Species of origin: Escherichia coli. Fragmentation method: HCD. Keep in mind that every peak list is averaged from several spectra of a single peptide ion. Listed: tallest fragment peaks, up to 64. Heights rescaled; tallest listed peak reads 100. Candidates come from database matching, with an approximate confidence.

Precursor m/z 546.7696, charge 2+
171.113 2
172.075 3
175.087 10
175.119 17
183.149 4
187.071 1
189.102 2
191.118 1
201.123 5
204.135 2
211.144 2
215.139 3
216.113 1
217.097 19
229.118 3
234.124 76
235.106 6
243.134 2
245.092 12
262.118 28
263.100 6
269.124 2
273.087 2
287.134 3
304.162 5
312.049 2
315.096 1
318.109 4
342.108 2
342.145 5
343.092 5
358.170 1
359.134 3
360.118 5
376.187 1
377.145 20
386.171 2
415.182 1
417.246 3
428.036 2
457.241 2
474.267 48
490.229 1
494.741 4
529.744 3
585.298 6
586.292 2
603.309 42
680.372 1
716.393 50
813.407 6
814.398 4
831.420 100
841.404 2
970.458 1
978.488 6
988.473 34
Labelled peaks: 171.113: int GL; 175.119: y1+; 187.071: int EG; 201.123: int DL-CO; 215.139: int LE-CO; 229.118: int DL; 234.124: a2+; 235.106: int FD-CO; 243.134: int LE; 245.092: b2-NH3+; 262.118: b2+; 263.100: int FD; 287.134: y2-NH3+; 304.162: y2+; 359.134: b3-H2O+; 360.118: b3-NH3+; 376.187: int FDL; 377.145: b3+; 415.182: int DLEG; 417.246: y3+; 457.241: y4-NH3+; 474.267: y4+; 490.229: b4+; 585.298: y5-H2O+; 586.292: y5-H2O+ 13C; 603.309: y5+; 716.393: y6+; 813.407: y7-H2O+; 814.398: y7-NH3+; 831.420: y7+; 978.488: y8+
Proposed peptide: NFDLEGLER 0.99
PTMs: none
Elemental formula: C47H73N13O17
Matched intensity: 80%
From protein: Tryptophanase (tnaA, P0A853)
Protein positions: 170-178
Protein's organism: Escherichia coli
Order taken from the database: none